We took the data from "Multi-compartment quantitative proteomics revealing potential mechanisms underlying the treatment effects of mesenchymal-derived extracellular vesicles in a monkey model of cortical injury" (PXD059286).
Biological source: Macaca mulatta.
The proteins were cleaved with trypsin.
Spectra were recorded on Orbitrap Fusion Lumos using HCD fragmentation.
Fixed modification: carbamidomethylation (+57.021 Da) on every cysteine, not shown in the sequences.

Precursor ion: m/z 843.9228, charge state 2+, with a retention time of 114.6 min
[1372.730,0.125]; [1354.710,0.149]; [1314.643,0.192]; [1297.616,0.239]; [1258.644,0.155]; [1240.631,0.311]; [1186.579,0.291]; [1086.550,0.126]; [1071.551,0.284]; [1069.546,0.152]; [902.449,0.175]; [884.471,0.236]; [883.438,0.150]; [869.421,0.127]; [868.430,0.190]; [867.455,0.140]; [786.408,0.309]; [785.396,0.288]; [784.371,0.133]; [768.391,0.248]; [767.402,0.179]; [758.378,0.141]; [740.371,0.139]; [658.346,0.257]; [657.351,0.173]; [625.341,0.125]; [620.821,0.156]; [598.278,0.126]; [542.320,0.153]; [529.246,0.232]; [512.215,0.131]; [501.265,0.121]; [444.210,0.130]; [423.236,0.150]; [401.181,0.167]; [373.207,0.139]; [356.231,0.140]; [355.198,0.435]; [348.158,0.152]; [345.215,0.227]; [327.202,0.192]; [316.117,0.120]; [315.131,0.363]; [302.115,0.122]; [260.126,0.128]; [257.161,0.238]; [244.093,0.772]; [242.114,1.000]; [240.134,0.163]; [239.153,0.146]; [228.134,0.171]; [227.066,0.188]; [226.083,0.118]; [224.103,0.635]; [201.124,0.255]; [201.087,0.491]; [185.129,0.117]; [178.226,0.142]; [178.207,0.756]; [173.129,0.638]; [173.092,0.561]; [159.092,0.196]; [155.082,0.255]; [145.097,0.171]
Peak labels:
m/z 316.117: y3
m/z 658.346: y6
m/z 786.408: y7
m/z 1071.551: y9
m/z 1186.579: y10
m/z 1314.643: y11
m/z 173.092: b2
m/z 260.126: b3
m/z 373.207: b4
m/z 501.265: b5
m/z 1258.644: b11
m/z 227.066: y2-H2O
m/z 768.391: y7-H2O
m/z 867.455: y8-H2O
m/z 868.430: y8-NH3
m/z 1297.616: y11-NH3
m/z 155.082: b2-H2O
m/z 242.114: b3-H2O
m/z 355.198: b4-H2O
m/z 598.278: b6-H2O
m/z 784.371: b7-H2O
m/z 883.438: b8-H2O
m/z 1240.631: b11-H2O
m/z 620.821: b11-H2O++
m/z 1354.710: b12-NH3
m/z 145.097: a2
m/z 345.215: a4
m/z 173.129: SI-CO internal
m/z 185.129: IA internal
m/z 201.087: AE internal
m/z 201.124: SI internal
m/z 228.134: VQ internal
m/z 244.093: QD internal
m/z 257.161: QK internal
m/z 302.115: DW internal
m/z 356.231: VQK internal
m/z 401.181: DWV internal
m/z 444.210: SIQD internal
m/z 529.246: QDWV internal
m/z 159.092: immonium W
Match: ATSIQDWVQKTIAEN[Ammonia-loss] (very low, 20%) or ATSIQDWVQ[Ammonia-loss]KTIAEN (very low, 5%) or something else (medium, 75%)
The fragments leave the site open.